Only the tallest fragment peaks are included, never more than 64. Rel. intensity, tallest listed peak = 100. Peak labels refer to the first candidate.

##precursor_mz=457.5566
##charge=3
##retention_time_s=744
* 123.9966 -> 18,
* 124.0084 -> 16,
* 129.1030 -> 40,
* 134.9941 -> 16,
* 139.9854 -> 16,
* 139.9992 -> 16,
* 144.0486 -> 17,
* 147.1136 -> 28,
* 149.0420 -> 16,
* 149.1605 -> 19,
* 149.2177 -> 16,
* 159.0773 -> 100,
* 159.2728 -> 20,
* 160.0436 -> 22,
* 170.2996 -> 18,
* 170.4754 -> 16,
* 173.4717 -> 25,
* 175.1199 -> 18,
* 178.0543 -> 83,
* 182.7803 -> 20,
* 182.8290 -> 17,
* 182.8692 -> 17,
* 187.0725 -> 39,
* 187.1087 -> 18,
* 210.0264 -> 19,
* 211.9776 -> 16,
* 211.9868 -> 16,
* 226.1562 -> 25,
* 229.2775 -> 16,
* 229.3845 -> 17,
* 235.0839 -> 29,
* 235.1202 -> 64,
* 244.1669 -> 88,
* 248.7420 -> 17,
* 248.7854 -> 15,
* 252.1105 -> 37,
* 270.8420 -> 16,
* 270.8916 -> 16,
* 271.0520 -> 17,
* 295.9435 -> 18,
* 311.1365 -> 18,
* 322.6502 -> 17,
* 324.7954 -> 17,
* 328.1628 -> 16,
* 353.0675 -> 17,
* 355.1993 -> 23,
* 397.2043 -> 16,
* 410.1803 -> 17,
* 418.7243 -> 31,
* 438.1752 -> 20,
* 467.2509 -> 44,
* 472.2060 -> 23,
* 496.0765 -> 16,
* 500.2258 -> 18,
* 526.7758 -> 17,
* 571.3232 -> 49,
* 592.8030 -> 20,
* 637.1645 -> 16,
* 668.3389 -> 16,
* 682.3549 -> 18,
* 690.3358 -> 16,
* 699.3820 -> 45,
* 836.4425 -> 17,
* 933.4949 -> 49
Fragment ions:
y1-H2O: 129.1030
y1: 147.1136
a2: 159.0773
b2: 187.0725
y2-H2O: 226.1562
y2: 244.1669
internal-QAQ: 328.1628
y3-NH3: 355.1993
a4: 410.1803
y7^2+: 418.7243
b4: 438.1752
y8^2+: 467.2509
b9^2+: 500.2258
y5: 571.3232
y10^2+: 592.8030
y6-NH3: 682.3549
internal-PHQAQQ: 690.3358
y6: 699.3820
y7: 836.4425
y8: 933.4949
Candidate sequences:
* DANHPHQAQQPK, confident, 99%
Formula: C57H87N21O19
Calculated mass: 1369.6487 Da
Protein match: Large ribosomal subunit protein uL13 (rplM, Q1Q7L6)

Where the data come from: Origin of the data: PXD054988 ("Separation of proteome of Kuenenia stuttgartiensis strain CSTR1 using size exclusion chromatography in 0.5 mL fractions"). The sample was obtained from Candidatus Kuenenia stuttgartensis. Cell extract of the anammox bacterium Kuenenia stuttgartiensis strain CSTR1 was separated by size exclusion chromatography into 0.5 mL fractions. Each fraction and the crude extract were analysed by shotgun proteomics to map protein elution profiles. Enzymatic digestion was performed using trypsin. The peptide ions were fragmented by HCD; the mass spectrometer was Orbitrap Fusion.